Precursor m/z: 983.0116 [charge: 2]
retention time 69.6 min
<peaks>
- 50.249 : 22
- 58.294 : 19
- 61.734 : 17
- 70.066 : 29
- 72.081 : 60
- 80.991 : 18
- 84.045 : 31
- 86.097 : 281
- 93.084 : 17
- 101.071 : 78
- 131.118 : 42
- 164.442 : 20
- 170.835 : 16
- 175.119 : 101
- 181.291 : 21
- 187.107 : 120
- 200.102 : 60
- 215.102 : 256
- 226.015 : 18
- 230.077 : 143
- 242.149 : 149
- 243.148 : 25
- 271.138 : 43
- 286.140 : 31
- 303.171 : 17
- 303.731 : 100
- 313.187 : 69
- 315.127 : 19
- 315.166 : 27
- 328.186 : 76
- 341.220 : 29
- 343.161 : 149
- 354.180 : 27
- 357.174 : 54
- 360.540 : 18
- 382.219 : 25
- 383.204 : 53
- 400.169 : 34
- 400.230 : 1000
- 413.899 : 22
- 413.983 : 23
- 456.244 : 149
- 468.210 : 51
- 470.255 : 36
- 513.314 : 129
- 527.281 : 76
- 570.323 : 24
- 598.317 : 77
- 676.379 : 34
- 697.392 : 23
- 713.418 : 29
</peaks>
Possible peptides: {"DVLQAAVDYSVQYIPQR": "99%"}
Precursor mass error: +4.2 ppm
Intensity explained: 77%
From protein: ATP-binding subunit ClpA (ClpA) (FTRO_0080070, A0A3F3H4L1)
Protein's organism: Fructobacillus tropaeoli
Order taken from the database: D1-V2, D8-Q12, P15-Q16
Fragment matches: 400.230: y_3, 86.097: Imm-L/I, 215.102: b_2, 456.244: b_4, 242.149: int(LQ), 513.314: y_4, 187.107: a_2, 175.119: y_1, 101.071: Imm-Q, 598.317: b_6, 328.186: b_3, 527.281: b_5, 313.187: int(LQA), 72.081: Imm-V, 200.102: int(QA), 357.174: int(AAVD), 383.204: y_3-NH3, 271.138: int(QAA), 676.379: y_5, 84.045: Imm-Q-NH3, 286.140: int(AVD), 70.066: Imm-P, 341.220: int(VLQ), 315.166: int(SVQ), 382.219: y_3-H2O, 570.323: a_6, 697.392: b_7

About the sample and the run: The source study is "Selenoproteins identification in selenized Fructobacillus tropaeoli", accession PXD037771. organism=Fructobacillus tropaeoli. Experimental condition: strain: CRL 2034; material: cell-free extract; medium: MRSf; time: 24 h growth; extract: size-exclusion chromatography selenium peak fraction, trypsin digest. The sample was digested using trypsin. Instrument = Q Exactive HF; fragmentation = HCD.